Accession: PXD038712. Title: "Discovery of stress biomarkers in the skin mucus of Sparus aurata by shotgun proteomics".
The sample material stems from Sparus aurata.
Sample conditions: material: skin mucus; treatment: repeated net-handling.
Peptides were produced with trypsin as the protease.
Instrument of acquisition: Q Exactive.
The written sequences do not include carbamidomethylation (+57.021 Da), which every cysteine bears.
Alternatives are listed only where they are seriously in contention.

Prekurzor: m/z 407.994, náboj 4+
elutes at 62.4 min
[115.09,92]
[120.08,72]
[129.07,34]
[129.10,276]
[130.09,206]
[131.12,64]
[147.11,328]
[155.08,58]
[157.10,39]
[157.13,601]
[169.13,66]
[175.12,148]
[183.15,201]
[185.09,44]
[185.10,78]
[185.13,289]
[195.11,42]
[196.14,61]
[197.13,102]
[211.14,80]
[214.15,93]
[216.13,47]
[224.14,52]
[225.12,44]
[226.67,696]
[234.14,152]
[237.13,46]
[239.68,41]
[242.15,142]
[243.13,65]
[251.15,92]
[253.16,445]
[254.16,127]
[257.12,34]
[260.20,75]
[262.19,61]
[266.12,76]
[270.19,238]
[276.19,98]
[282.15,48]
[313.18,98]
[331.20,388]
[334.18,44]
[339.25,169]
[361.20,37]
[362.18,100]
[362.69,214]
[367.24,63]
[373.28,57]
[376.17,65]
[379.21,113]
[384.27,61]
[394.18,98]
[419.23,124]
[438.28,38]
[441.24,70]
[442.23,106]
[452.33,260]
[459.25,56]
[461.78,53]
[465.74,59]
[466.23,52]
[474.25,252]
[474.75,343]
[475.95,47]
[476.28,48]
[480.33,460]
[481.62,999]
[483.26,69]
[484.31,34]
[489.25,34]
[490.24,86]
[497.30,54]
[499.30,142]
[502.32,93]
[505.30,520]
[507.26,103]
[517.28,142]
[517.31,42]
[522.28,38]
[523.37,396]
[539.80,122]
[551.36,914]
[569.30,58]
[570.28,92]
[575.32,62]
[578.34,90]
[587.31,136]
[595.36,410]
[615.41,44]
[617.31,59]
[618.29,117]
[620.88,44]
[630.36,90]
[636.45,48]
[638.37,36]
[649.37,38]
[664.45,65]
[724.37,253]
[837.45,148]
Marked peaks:
y1: 147.11
y2: 234.14
y3: 331.20
y4: 459.25
y5: 587.31
y6: 724.37
y6 2+: 362.69
y7: 837.45
y7 2+: 419.23
y8 2+: 483.26
y9 2+: 539.80
y10 2+: 575.32
b2: 270.19
b3: 367.24
b4: 480.33
b5: 551.36
b5 2+: 276.19
b6: 664.45
y1-H2O: 129.10
y1-NH3: 130.09
y2-H2O: 216.13
y3-H2O: 313.18
y3-H2O 2+: 157.10
y4-H2O: 441.24
y4-NH3: 442.23
y5-H2O: 569.30
y5-NH3: 570.28
y8-H2O 2+: 474.25
y8-NH3 2+: 474.75
b2-NH3: 253.16
b3-H2O 2+: 175.12
a3: 339.25
a4: 452.33
a5: 523.37
a6: 636.45
int. IA-CO: 157.13
int. PI-CO: 183.15
int. PS: 185.09
int. IA: 185.13
int. PI: 211.14
int. IQ-CO: 214.15
int. IQ: 242.15
int. LH: 251.15
int. RP: 254.16
int. QQ: 257.12
int. HQ: 266.12
int. QLH: 379.21
int. HQQ: 394.18
int. RPIA: 438.28
int. QLHQ: 507.26
Match: LRPIAIQLHQQPSK - 99%
Chemical formula: C73H125N23O19
Calculated monoisotopic mass: 1627.9522 Da
Cleavages seen: 12 of 13
Taxon: Sparus aurata
Neutral mass: 1627.947 Da
Stretches of unproven order: L1-R2